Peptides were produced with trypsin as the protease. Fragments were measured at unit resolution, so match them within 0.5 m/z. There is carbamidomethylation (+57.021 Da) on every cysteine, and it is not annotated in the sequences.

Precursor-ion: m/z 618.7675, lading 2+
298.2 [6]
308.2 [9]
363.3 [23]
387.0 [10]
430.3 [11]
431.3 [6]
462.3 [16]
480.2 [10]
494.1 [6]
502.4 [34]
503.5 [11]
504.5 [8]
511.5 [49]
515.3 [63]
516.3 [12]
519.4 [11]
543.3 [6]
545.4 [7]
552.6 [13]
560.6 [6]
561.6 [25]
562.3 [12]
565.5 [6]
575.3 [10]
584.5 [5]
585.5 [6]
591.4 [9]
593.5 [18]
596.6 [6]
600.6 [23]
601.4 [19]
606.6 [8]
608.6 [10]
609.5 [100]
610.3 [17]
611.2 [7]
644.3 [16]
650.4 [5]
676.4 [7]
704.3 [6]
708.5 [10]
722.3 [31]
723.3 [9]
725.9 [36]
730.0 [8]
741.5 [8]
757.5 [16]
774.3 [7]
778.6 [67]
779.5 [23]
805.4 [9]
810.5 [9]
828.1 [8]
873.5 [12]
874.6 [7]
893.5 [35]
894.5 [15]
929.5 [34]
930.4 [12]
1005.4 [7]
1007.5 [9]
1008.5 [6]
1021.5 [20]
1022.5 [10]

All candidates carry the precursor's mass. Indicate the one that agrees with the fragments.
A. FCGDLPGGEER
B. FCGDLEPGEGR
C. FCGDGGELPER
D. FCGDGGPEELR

B fits best. The b and y ion matches total 7 for A, 10 for B, 6 for C and 5 for D.

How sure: high
Peak labels:
- 515.3: y5
- 644.3: y6
- 757.5: y7
- 929.5: y9
- 545.4: y10^2
- 308.2: b2
- 480.2: b4
- 722.3: b6
- 1005.4: b9
- 575.3: b5-H2O
- 704.3: b6-H2O
- 609.5: p-H2O^2
- 516.3: y5+i
- 723.3: b6+i
- 930.4: y9+i